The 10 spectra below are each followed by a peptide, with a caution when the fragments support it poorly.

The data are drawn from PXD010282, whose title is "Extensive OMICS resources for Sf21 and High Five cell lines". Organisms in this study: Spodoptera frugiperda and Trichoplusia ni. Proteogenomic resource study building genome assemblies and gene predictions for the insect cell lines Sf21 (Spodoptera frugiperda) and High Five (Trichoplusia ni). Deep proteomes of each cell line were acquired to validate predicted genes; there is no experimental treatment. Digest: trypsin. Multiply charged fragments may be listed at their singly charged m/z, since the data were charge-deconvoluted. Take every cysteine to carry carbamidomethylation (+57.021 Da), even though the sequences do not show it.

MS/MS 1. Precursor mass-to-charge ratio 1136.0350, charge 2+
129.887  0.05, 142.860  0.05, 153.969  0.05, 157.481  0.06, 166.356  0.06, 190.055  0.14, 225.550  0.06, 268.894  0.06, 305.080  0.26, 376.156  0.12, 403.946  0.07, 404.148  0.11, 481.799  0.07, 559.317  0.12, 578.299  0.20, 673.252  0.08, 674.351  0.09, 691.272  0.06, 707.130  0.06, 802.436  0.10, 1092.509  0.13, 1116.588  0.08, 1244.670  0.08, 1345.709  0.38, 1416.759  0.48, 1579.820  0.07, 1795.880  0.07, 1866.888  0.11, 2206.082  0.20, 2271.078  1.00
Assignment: not identified

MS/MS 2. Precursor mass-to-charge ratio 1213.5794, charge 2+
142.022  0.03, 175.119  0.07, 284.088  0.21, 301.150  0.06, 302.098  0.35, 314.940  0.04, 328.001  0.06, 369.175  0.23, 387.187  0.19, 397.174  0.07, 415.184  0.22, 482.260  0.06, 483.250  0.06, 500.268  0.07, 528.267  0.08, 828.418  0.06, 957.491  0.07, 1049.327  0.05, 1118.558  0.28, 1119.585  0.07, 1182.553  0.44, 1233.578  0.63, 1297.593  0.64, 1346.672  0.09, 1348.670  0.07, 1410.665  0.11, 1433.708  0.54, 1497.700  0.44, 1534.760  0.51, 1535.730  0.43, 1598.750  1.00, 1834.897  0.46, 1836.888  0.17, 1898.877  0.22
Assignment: unidentified

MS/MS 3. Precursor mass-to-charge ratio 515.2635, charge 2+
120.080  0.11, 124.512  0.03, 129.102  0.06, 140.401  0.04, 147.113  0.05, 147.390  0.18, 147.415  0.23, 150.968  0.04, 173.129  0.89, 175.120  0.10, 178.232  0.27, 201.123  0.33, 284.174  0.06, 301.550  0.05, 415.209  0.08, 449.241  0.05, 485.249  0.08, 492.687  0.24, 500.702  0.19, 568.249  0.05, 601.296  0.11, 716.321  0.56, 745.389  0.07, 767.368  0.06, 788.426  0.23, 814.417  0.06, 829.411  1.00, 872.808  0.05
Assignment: SLLDDTTHK
ID confidence: high
Bond coverage: 5 of 8
Labelled peaks: 147.113 -> y1 +K; 284.174 -> y2 +H; 601.296 -> y5 +DTT; 716.321 -> y6 +D; 829.411 -> y7 +L; 415.209 -> y7++; 201.123 -> b2 +SL; 129.102 -> y1-H2O; 173.129 -> a2

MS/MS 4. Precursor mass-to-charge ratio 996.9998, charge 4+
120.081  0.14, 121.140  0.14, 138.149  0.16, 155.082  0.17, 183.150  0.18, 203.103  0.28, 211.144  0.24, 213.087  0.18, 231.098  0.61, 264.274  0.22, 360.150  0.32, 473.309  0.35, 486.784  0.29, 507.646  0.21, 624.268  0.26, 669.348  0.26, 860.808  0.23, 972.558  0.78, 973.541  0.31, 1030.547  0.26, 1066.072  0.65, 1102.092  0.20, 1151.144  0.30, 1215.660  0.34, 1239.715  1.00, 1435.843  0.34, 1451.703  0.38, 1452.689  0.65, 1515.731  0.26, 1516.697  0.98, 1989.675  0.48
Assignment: TEEPLVLGDTDEQEEGLATGEQHAPVPGLPGLTMPTKK
ID confidence: low
Labelled peaks: 473.309 -> y4; 972.558 -> y9; 486.784 -> y9++; 1239.715 -> y12 +PGL; 1435.843 -> y14 +PV; 231.098 -> b2 +TE; 669.348 -> b6; 213.087 -> b2-H2O; 203.103 -> a2

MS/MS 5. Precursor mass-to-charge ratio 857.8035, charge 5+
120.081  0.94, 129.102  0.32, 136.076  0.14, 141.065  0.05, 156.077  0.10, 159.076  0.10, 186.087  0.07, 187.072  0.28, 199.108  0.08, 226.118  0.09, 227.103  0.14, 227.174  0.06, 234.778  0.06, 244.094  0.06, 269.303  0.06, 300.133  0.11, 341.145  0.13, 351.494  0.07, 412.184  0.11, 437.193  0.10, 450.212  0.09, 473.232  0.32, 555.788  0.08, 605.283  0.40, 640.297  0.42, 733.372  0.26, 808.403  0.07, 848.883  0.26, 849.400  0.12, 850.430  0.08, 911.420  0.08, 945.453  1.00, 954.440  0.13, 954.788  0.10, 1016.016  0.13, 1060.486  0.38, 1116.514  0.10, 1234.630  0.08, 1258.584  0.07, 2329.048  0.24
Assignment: DAFPENALDPINKPTFWPHTEDEQLGYVDPDKPAHSGH
ID confidence: high
Bond coverage: 10 of 37
Labelled peaks: 156.077 -> y1 +H; 300.133 -> y3 +SG; 437.193 -> y4 +H; 605.283 -> y6 +PA; 733.372 -> y7 +K; 945.453 -> y9 +PD; 473.232 -> y9++; 1060.486 -> y10 +D; 1116.514 -> y20++; 2329.048 -> y21 +P; 187.072 -> b2 +DA; 159.076 -> a2; 186.087 -> NA internal; 199.108 -> PT internal; 227.103 -> PE internal; 244.094 -> EN internal; 341.145 -> PEN internal; 412.184 -> PENA internal; 450.212 -> PAHSG internal; 640.297 -> PENALD internal; 120.081 -> immonium F; 136.076 -> immonium Y

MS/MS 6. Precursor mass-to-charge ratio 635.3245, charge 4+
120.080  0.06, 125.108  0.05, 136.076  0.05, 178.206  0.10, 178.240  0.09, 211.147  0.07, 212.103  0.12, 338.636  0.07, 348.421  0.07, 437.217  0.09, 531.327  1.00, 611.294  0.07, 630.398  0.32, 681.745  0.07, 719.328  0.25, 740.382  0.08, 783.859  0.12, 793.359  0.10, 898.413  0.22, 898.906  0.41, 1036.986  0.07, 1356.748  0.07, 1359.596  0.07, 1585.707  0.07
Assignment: PITENQTLRGGDIDPLVDSDVQR
ID confidence: very low
Not ruled out: LADYNAYYHQEQLEGLVRVTR [very low]
More than one peptide fits the precursor and some of the fragments.
Labelled peaks, taking the likeliest candidate: 719.328 -> y6; 211.147 -> b2 +PI

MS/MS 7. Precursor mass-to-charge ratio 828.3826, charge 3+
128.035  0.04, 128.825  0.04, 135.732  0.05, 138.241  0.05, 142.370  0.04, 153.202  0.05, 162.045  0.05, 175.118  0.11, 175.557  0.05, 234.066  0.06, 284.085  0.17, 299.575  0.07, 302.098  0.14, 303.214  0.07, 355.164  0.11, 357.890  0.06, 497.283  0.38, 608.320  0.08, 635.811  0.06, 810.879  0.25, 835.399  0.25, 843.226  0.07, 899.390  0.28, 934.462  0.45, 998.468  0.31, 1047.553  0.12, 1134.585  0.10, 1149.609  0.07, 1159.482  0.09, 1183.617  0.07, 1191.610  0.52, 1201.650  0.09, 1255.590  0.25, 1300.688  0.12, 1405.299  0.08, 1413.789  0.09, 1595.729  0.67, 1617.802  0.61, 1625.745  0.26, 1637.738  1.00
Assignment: unidentified

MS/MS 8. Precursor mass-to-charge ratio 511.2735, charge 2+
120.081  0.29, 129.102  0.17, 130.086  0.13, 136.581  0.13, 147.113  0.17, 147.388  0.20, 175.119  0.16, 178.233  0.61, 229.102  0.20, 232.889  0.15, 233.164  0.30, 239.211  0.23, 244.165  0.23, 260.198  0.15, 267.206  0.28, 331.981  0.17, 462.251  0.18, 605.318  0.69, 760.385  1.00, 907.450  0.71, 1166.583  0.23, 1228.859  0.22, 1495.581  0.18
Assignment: unidentified

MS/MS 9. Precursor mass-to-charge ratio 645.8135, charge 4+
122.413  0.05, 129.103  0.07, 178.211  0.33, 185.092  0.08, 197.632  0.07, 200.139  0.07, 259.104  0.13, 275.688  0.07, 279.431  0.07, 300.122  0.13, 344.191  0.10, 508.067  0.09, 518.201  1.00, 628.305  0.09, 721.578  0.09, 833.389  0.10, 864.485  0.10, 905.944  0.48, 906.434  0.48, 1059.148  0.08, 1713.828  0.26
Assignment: GSNIVPSDPPAQEPYRDEDTHKK
ID confidence: low
Labelled peaks: 1713.828 -> y14; 905.944 -> y15++ +P; 259.104 -> b3 +GSN; 129.103 -> y1-H2O; 300.122 -> PSD internal

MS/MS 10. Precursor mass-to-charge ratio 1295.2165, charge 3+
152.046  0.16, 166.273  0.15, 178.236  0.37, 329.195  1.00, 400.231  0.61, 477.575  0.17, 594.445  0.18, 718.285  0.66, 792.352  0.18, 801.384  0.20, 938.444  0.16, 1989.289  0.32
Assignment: (+42.01)-ANNDNFAQDVTDNQLNGNAENGGGDTQEHNSAEAPGR
ID confidence: low
Labelled peaks: 329.195 -> y3 +PGR; 400.231 -> y4 +A; 801.384 -> y8; 938.444 -> y9 +H; 718.285 -> b6